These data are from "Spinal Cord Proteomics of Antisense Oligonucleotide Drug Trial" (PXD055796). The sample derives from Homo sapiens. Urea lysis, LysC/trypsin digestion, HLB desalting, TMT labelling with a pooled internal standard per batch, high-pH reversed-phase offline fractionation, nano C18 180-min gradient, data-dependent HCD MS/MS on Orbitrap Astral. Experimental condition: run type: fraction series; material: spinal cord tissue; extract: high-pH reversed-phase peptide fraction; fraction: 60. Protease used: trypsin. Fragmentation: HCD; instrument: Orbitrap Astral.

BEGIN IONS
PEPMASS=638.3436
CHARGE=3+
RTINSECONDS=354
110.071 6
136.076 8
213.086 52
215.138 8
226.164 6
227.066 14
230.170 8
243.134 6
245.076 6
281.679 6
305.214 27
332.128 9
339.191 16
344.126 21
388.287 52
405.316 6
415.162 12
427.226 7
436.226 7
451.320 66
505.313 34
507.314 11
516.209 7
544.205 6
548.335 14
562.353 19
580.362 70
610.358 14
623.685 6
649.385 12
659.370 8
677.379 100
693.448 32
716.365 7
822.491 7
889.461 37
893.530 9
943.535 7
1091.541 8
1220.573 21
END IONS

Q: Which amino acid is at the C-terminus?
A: K = lysine.

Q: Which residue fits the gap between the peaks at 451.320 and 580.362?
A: The peaks are 129.042 apart, matching glutamate (E) with residue mass 129.043.

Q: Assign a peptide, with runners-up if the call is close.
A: [Acetyl]-SDK[TMTpro]PDMAEIEK[TMTpro] (0.99)

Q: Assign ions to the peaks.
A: y1 451.320, y1²⁺ 226.164, y2 580.362, y3 693.448, y4 822.491, y5 893.530, b2 245.076, b3 677.379, b3²⁺ 339.191, b5 889.461, b7 1091.541, b8 1220.573, y2-H2O 562.353, y2-H2O²⁺ 281.679, b2-H2O 227.066, b3-H2O 659.370, b5-H2O²⁺ 436.226, a3 649.385, internal-PD 213.086, internal-EI-CO 215.138, internal-EI 243.134, internal-MAE 332.128, internal-PDM 344.126, internal-PDMA 415.162, internal-PDMAE 544.205, internal-DK[TMTpro] 548.335, tag ion 305.214

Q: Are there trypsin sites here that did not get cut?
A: Count: 0.

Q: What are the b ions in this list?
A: b2, b3, b5, b7 and b8.